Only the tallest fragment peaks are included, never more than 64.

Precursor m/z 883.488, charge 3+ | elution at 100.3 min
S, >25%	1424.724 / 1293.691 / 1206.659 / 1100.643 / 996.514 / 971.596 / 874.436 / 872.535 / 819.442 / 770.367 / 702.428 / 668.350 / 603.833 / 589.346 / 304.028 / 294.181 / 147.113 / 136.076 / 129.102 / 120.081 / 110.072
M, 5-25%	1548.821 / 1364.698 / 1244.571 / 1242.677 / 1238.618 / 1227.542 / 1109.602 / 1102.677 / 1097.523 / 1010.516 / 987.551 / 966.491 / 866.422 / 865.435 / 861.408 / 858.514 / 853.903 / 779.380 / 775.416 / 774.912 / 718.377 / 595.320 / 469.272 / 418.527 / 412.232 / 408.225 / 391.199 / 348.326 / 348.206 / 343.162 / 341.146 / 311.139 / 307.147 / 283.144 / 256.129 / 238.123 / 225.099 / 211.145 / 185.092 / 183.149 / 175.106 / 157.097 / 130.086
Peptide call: IPHIQIIGVEPSASPLLSQGQAGAHK, probability 0.99
Modified residues: none; Elemental formula: C118H194N34O35; Calculated monoisotopic mass: 2647.4446 Da; Explained intensity: 52%; Bonds covered: 14 of 25; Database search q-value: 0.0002; From protein: Cysteine synthase (cysK_2, A0AAI8QFI1); Neutral mass: 2647.442 Da
Peak identities: 110.072 imm(H), 129.102 y1-H2O, 130.086 y1-NH3, 147.113 y1, 157.097 internal-GV, 183.149 a2, 185.092 internal-PS, 211.145 b2, 256.129 internal-PSA, 343.162 internal-PSAS, 348.206 b3, 412.232 y4, 589.346 b5, 595.320 y12-NH3²⁺, 603.833 y12²⁺, 668.350 y7, 702.428 b6, 774.912 y16²⁺, 775.416 y16²⁺ 13C, 779.380 y8-NH3, 865.435 y9-H2O, 866.422 y9-NH3, 872.535 b8, 971.596 b9, 996.514 y10, 1100.643 b10, 1109.602 y11, 1206.659 y12, 1242.677 b25-H2O²⁺, 1293.691 y13, 1548.821 y16

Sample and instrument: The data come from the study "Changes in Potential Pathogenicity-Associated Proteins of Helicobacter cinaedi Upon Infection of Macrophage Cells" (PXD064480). Sampled organism(s): Helicobacter cinaedi CCUG 18818 = ATCC BAA-847. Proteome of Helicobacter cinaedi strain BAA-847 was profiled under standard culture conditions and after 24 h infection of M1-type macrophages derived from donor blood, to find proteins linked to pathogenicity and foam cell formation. Recorded for this sample: strain: ATCC BAA-847. Proteolytic enzyme: trypsin. MS used: Q Exactive HF.